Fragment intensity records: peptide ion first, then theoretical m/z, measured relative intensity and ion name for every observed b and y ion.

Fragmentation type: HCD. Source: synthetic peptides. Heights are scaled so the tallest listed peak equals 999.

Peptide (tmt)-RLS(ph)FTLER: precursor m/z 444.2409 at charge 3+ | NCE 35
175.1190 999 y_1
193.6393 559 b_1²⁺
209.1264 40 y_3²⁺
250.1813 110 b_2²⁺
259.6503 40 y_4²⁺
304.1616 270 y_2
333.6805 80 b_3²⁺
386.2713 40 b_1
417.2456 729 y_3
457.7386 30 b_5²⁺
499.3554 100 b_2
518.2933 669 y_4
578.8019 30 b_7²⁺
665.3617 280 y_5
666.3538 100 b_3

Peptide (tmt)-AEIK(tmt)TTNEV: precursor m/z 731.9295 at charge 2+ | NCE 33
301.2073 160 b_1
361.1718 10 y_3
430.2499 280 b_2
450.7996 220 b_4²⁺
501.3234 150 b_5²⁺
543.3340 120 b_3
551.8472 210 b_6²⁺
608.8687 390 b_7²⁺
673.3900 999 b_8²⁺
900.5919 40 b_4
920.5250 120 y_6
1001.6395 10 b_5
1033.6091 110 y_7
1162.6517 110 y_8

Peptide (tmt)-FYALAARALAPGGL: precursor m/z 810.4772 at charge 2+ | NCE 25
246.1448 10 y_3
343.1976 999 y_4
377.2386 300 b_1
414.2347 280 y_5
511.8029 50 b_7²⁺
540.3019 140 b_2
547.3214 40 b_8²⁺
603.8635 140 b_9²⁺
611.3391 150 b_3
639.3820 470 b_10²⁺
687.9084 60 b_11²⁺
716.4191 100 b_12²⁺
724.4232 130 b_4
744.9299 180 b_13²⁺
754.4570 210 y_8
795.4603 70 b_5
825.4941 90 y_9
866.4974 30 b_6
896.5312 110 y_10
1009.6153 80 y_11
1080.6523 120 y_12
1206.7196 130 b_9
1243.7157 130 y_13
1277.7567 350 b_10

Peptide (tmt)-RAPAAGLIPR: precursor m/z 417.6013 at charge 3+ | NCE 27
175.1190 240 y_1
193.6393 170 b_1²⁺
229.1579 230 b_2²⁺
249.6736 20 y_4²⁺
272.1717 300 y_2
277.6842 30 b_3²⁺
278.1843 40 y_5²⁺
313.2028 150 b_4²⁺
313.7029 80 y_6²⁺
348.7213 130 b_5²⁺
349.2214 40 y_7²⁺
377.2321 100 b_6²⁺
385.2558 270 y_3
386.2713 50 b_1
397.7478 70 y_8²⁺
433.7741 669 b_7²⁺
490.3161 999 b_8²⁺
498.3398 120 y_4
538.8425 60 b_9²⁺
555.3613 500 y_5
625.3983 30 b_4
626.3984 350 y_6
697.4355 70 y_7
753.4569 20 b_6
794.4883 180 y_8
865.5254 30 y_9
866.5410 110 b_7

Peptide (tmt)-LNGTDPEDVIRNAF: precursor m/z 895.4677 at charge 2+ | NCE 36
166.0863 10 y_1
343.2543 290 b_1
457.2972 120 b_2
507.2674 50 y_4
514.3187 40 b_3
615.3663 70 b_4
620.3515 30 y_5
719.4199 390 y_6
730.3933 999 b_5
777.4097 30 b_12²⁺
812.9282 40 b_13²⁺
834.4468 90 y_7
956.4886 40 b_7
1060.5422 909 y_9
1071.5156 190 b_8
1170.5840 60 b_9
1175.5691 20 y_10
1283.6681 20 b_10
1333.6383 30 y_12
1447.6812 60 y_13

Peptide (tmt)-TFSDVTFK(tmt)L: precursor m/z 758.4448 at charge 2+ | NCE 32
331.2179 519 b_1
478.2863 260 b_2
489.3598 290 y_2
565.3184 130 b_3
636.4282 260 y_3
680.3453 999 b_4
692.8975 909 b_8²⁺
737.4759 360 y_4
779.4137 260 b_5
836.5443 509 y_5
880.4614 160 b_6
951.5712 100 y_6
1027.5298 100 b_7
1038.6033 170 y_7
1185.6716 230 y_8

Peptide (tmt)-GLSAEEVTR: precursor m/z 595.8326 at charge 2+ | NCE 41
175.1190 689 y_1
276.1666 100 y_2
287.1917 240 b_1
375.2350 300 y_3
400.2757 180 b_2
487.3078 230 b_3
504.2776 290 y_4
558.3448 370 b_4
633.3203 50 y_5
687.3875 669 b_5
704.3574 80 y_6
791.3893 200 y_7
816.4301 999 b_6
904.4734 80 y_8
915.4985 170 b_7

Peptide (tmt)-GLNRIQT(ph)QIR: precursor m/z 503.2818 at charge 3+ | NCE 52
175.1190 999 y_1
287.1917 539 b_1
288.2030 140 y_2
335.7135 370 b_4²⁺
392.2556 70 b_5²⁺
400.2757 380 b_2
416.2616 90 y_3
456.2849 100 b_6²⁺
514.3187 280 b_3

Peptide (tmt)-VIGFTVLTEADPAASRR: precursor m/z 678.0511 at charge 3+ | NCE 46
175.1190 669 y_1
209.6297 10 y_3²⁺
245.1482 20 y_4²⁺
280.6668 60 y_5²⁺
329.1932 999 y_6²⁺
329.2386 609 b_1
331.2201 30 y_2
418.2521 40 y_3
442.3227 290 b_2
489.2892 60 y_4
499.3441 569 b_3
560.3263 100 y_5
646.4125 519 b_4
657.3791 240 y_6
747.4603 500 b_5
846.5287 130 b_6
959.6127 20 b_7

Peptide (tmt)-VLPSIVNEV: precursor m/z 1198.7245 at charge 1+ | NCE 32
329.2386 679 b_1
361.1718 20 y_3
442.3227 999 b_2
460.2402 10 y_4
539.3754 40 b_3
626.4075 330 b_4
739.4915 360 b_5
757.4091 140 y_7
838.5599 250 b_6
870.4931 70 y_8
952.6029 110 b_7
1081.6455 120 b_8

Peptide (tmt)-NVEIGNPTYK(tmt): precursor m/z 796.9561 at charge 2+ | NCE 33
344.2131 669 b_1
376.2757 569 y_1
443.2816 480 b_2
539.3391 300 y_2
572.3242 999 b_3
640.3867 80 y_3
685.4082 440 b_4
737.4395 939 y_4
742.4297 250 b_5
851.4824 130 y_5
856.4726 559 b_6
908.5039 450 y_6
953.5254 20 b_7
1021.5880 210 y_7
1054.5730 70 b_8
1150.6306 160 y_8
1217.6364 40 b_9
1249.6990 80 y_9

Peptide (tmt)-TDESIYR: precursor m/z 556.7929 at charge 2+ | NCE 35
175.1190 999 y_1
331.2179 120 b_1
338.1823 110 y_2
446.2448 649 b_2
451.2664 40 y_3
538.2984 380 y_4
575.2874 360 b_3
662.3195 759 b_4
667.3409 589 y_5
775.4035 649 b_5
782.3679 130 y_6
938.4669 220 b_6

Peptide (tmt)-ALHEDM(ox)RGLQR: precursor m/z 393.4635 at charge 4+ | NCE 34
175.1190 133 y_1
276.1788 360 b_3²⁺
301.2073 453 b_1
303.1775 93 y_2
315.1957 67 y_5²⁺
340.7001 160 b_4²⁺
386.5208 40 y_9³⁺
388.7134 320 y_6²⁺
398.2136 480 b_5²⁺
414.2914 999 b_2
416.2616 27 y_3
446.2269 53 y_7²⁺
473.2831 120 y_4
510.7482 93 y_8²⁺
551.3503 67 b_3
579.2776 13 y_9²⁺

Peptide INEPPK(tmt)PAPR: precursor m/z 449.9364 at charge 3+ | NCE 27
175.1190 20 y_1
220.6344 20 y_4²⁺
228.1343 170 b_2
272.1717 10 y_2
357.1768 80 b_3
399.2634 20 y_5²⁺
440.2616 140 y_4
447.7898 320 y_6²⁺
496.3161 999 y_7²⁺
560.8375 350 y_8²⁺
617.8589 400 y_9²⁺